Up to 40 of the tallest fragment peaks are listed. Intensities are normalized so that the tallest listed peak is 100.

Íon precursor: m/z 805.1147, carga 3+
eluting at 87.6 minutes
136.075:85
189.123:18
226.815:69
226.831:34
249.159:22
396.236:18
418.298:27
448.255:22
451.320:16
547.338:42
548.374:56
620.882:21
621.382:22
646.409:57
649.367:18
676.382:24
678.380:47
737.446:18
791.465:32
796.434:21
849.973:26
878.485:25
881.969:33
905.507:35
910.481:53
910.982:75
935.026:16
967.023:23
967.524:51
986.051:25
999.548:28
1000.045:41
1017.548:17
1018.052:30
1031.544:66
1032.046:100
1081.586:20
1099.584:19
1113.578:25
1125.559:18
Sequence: [TMTpro]-C[Carbamidomethyl]IAFVDDLALVESQPK[TMTpro]
Reliability: 0.90
Precursor error: +0.1 ppm
Matched intensity: 9%
Cleavages seen: 5 of 15
Observed mass: 2412.322 Da
Annotated peaks:
548.374: y2
796.434: b4
1125.559: b7
649.367: b3
451.320: y1

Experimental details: The sample under study is from Bdellovibrio bacteriovorus HD100. Cleaved with trypsin. For these measurements the instrument was Orbitrap Fusion Lumos.